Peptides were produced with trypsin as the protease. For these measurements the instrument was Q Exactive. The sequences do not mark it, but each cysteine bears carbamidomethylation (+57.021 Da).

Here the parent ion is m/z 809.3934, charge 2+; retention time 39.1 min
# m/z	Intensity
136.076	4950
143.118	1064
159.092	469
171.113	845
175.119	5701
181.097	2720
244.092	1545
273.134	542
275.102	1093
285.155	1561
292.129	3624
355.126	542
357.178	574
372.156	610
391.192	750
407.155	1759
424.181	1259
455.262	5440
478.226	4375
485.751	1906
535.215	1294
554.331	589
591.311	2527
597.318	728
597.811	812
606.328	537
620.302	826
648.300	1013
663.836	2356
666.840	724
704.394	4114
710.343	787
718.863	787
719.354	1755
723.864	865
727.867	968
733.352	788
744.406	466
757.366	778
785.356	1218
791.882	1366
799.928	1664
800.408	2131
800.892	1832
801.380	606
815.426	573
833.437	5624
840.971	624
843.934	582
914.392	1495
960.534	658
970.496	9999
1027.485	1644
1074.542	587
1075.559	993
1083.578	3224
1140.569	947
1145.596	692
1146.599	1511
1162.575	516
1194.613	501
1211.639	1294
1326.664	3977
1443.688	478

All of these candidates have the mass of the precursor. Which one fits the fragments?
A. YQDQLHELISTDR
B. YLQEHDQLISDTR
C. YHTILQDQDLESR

Candidate A, YQDQLHELISTDR. Ion matches (b and y): 23 for A, 10 for B and 4 for C.

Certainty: high
Peak annotations: 175.119 [y1] | 391.192 [y3] | 478.226 [y4] | 591.311 [y5] | 704.394 [y6] | 833.437 [y7] | 970.496 [y8] | 485.751 [y8^2] | 1083.578 [y9] | 1211.639 [y10] | 606.328 [y10^2] | 1326.664 [y11] | 663.836 [y11^2] | 727.867 [y12^2] | 292.129 [b2] | 407.155 [b3] | 535.215 [b4] | 648.300 [b5] | 785.356 [b6] | 914.392 [b7] | 1027.485 [b8] | 1140.569 [b9] | 1443.688 [b12] | 815.426 [y7-18] | 1194.613 [y10-17] | 597.318 [y10-18^2] | 597.811 [y10-17^2] | 718.863 [y12-18^2] | 719.354 [y12-17^2] | 275.102 [b2-17] | 620.302 [a5] | 757.366 [a6] | 244.092 [internal QD] | 357.178 [internal DQL] | 136.076 [Imm-Y]